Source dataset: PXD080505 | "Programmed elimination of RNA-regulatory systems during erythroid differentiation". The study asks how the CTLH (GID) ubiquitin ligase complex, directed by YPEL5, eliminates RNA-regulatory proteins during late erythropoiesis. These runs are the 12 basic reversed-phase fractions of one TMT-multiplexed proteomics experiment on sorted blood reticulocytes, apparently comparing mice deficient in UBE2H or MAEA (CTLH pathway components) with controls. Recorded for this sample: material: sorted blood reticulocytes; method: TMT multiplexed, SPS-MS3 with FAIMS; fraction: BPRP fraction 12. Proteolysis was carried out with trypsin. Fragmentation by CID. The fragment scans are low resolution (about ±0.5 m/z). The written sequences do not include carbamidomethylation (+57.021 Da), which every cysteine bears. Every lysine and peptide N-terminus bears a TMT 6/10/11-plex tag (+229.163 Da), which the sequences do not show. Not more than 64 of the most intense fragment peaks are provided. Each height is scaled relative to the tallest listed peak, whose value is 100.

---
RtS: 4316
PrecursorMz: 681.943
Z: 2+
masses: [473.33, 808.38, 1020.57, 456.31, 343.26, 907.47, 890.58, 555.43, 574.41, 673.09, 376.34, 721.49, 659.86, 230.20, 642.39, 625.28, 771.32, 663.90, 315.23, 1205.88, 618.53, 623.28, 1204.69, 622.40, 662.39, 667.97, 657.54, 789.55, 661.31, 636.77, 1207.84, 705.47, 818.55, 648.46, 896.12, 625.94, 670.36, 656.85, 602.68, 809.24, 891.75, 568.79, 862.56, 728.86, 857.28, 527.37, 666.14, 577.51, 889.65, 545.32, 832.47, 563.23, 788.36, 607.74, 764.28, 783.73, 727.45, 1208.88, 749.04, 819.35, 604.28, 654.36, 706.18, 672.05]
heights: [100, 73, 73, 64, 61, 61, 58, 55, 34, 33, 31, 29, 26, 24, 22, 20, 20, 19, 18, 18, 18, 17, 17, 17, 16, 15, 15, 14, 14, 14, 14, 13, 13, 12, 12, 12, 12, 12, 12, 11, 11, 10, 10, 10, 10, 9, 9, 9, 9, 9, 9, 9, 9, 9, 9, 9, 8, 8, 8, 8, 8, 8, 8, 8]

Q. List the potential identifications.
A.
1. IIVSFTPK, very strong

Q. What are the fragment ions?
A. [(376.34, "y1+"), (473.33, "y2+"), (574.41, "y3+"), (721.49, "y4+"), (808.38, "y5+"), (907.47, "y6+"), (1020.57, "y7+"), (343.26, "b1+"), (456.31, "b2+"), (555.43, "b3+"), (642.39, "b4+"), (789.55, "b5+"), (890.58, "b6+"), (315.23, "a1+"), (527.37, "a3+"), (862.56, "a6+"), (673.09, "p-H2O++"), (809.24, "y5+ M+1"), (891.75, "b6+ M+1")]

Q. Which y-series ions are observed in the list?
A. y1, y2, y3, y4, y5, y6 and y7.